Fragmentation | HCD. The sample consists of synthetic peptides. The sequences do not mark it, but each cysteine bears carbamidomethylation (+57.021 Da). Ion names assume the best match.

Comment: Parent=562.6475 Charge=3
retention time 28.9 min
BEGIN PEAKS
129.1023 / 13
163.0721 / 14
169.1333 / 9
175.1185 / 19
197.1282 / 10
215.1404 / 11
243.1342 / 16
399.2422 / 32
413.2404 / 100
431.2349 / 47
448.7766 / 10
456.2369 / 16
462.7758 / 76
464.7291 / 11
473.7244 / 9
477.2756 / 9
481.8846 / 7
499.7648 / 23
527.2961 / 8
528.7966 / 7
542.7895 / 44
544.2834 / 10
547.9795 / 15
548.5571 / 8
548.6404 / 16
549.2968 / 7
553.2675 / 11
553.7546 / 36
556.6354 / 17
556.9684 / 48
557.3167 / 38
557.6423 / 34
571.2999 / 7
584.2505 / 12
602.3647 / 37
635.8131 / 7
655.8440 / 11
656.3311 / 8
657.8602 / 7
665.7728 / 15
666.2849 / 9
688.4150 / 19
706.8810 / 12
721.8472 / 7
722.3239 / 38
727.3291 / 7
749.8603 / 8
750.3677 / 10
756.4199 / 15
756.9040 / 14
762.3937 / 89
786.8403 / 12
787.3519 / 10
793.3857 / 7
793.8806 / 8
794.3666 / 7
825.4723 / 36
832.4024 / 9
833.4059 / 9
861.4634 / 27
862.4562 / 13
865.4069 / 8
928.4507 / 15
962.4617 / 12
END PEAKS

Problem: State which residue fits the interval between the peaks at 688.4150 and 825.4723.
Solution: They sit 137.0573 apart, and that matches histidine (H) (residue mass 137.0589).

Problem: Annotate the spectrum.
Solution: y1+ +R = 175.1185, y6+ = 602.3647, y7+ +C = 762.3937, y8+ +V = 861.4634, y8++ = 431.2349, y9++ +H = 499.7648, y10++ +V = 549.2968, b6+ = 688.4150, b7+ +H = 825.4723, b7++ = 413.2404, b8++ +V = 462.7758, b9++ +C = 542.7895, b10++ +G = 571.2999, b13++ +GTL = 706.8810, b14++ +V = 756.4199, prec-NH3+++ = 556.9684, internal TL-H2O = 197.1282, internal TL = 215.1404

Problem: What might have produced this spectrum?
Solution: YGRVLVHVCGGTLVR
Probability correct: 0.99

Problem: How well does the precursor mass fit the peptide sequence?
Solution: From the calculated m/z, 562.6471, an error of +0.7 ppm follows.

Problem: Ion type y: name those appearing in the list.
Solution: y1, y6, y7, y8, y9 and y10.